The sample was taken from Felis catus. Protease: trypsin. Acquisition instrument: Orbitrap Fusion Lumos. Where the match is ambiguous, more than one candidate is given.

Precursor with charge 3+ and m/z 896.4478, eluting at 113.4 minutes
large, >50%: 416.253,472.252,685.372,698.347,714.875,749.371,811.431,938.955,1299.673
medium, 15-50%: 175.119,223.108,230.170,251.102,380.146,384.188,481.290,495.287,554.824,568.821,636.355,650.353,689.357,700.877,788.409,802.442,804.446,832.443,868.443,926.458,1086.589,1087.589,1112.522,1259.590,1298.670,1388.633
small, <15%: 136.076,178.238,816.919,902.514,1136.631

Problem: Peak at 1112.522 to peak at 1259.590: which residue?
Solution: The difference is 147.068, which corresponds to phenylalanine (F), residue mass 147.068.

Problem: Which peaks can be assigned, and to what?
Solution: 175.119 = y1, 472.252 = y4, 698.347 = y6, 811.431 = y7, 926.458 = y8, 1112.522 = y10, 1259.590 = y11, 1388.633 = y12, 416.253 = b3(2+), 495.287 = b5(2+), 1136.631 = b6, 568.821 = b6(2+), 650.353 = b7(2+), 714.875 = b8(2+), 788.409 = b9(2+), 816.919 = b10(2+), 938.955 = b12(2+), 384.188 = y3-17, 136.076 = immonium Y, 230.170 = cleaved tag

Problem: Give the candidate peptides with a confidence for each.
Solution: (tmt)-K(tmt)EDGTFYEFGEDIPEAPER 99%

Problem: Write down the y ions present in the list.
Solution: y1, y4, y6, y7, y8, y10, y11 and y12.

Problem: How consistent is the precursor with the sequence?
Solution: The expected m/z is 896.4462, making the error +1.8 ppm.

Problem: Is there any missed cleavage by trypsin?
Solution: The sequence shows 1: after K1.